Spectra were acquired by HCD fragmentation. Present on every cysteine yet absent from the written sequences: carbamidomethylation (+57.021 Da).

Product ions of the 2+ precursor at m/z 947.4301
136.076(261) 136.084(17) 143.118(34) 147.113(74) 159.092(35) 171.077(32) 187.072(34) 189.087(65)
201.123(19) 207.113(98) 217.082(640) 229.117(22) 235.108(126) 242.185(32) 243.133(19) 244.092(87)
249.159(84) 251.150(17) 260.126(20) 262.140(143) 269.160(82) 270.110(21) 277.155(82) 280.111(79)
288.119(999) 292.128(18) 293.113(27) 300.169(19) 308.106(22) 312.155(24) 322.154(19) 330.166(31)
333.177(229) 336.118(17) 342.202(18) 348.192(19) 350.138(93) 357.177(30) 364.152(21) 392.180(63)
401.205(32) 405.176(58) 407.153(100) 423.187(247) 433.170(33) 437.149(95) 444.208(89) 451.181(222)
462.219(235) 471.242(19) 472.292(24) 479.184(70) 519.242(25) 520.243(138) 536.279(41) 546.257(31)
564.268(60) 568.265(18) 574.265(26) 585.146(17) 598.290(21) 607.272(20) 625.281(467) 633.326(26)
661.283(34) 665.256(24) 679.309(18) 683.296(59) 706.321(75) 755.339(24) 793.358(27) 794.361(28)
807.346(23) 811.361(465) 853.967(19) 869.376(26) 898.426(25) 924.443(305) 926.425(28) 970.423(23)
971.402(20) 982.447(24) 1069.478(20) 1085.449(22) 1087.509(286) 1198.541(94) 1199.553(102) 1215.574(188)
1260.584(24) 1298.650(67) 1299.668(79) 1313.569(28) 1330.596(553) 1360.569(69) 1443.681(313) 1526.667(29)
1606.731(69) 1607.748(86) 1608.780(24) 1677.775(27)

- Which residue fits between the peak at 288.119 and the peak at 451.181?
  They sit 163.062 apart, and that matches tyrosine (Y) (residue mass 163.063).

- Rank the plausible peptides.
  TDAYLDQYLWYEADK, almost certain, 99%

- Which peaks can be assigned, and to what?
  136.08 -> immonium Y, 147.11 -> y1, 159.09 -> immonium W, 187.07 -> int(DA), 189.09 -> a2, 201.12 -> int(LD-28), 207.11 -> int(AY-28), 217.08 -> b2, 229.12 -> int(LD), 235.11 -> int(AY), 244.09 -> int(DQ), 249.16 -> int(YL-28), 260.13 -> a3, 262.14 -> y2, 270.11 -> b3-18, 277.16 -> int(YL), 288.12 -> b3, 292.13 -> int(QY), 293.11 -> int(YE), 300.17 -> int(LW), 333.18 -> y3, 348.19 -> int(AYL), 357.18 -> int(LDQ), 364.15 -> int(YEA), 392.18 -> int(YLD), 407.15 -> int(DQY), 423.19 -> a4, 433.17 -> b4-18, 444.21 -> y4-18, 451.18 -> b4, 462.22 -> y4, 520.24 -> int(YLDQ), 546.26 -> b5-18, 564.27 -> b5, 607.27 -> y5-18, 625.28 -> y5, 661.28 -> b6-18, 793.36 -> y6-18, 807.35 -> b7, 811.36 -> y6, 924.44 -> y7, 970.42 -> b8, 1087.51 -> y8, 1198.54 -> y9-17, 1199.55 -> y9-17 iso1, 1215.57 -> y9, 1313.57 -> y10-17, 1330.60 -> y10, 1443.68 -> y11, 1606.73 -> y12, 1607.75 -> y12 iso1, 1677.78 -> y13

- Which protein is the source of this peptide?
  Pre-mRNA-processing-splicing factor 8 (PRPF8, Q6P2Q9), residues 918 to 932.